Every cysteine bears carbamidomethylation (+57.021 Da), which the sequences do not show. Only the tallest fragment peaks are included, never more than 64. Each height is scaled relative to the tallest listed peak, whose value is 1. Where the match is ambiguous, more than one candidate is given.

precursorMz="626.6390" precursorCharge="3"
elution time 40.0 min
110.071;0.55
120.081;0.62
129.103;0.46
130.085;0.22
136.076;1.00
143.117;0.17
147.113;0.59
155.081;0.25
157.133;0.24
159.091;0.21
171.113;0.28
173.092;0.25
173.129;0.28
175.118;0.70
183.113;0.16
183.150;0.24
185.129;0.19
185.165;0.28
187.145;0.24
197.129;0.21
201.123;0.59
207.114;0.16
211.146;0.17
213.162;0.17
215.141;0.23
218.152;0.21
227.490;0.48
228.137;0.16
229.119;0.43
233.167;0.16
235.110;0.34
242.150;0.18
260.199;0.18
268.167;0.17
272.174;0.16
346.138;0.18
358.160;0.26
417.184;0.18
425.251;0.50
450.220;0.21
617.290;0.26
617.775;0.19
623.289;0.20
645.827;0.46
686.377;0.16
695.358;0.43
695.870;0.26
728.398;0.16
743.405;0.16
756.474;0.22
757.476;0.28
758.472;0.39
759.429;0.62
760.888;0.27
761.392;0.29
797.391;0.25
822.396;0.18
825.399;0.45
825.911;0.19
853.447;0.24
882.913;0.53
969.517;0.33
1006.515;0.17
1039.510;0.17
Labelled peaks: {"175.118": "y1", "645.827": "y10²⁺", "695.358": "y11²⁺", "825.399": "y13²⁺", "882.913": "y14²⁺", "229.119": "b2", "358.160": "b3", "797.391": "y6-NH3", "1039.510": "y8-NH3", "201.123": "a2", "120.081": "imm(F)"}
Candidate peptides:
1. IDEMVSFELPQREER | 90%
Modifications: none
Precursor mass error: -2.0 ppm
Explained intensity: 26%
Bonds covered: 6 of 14
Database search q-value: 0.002
Residues the ladder does not order: S6-E14

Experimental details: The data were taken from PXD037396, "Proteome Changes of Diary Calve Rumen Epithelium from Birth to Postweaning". The biological source of the sample is Bos taurus. The proteins underwent trypsin digestion. Data were collected with HCD fragmentation on Q Exactive HF.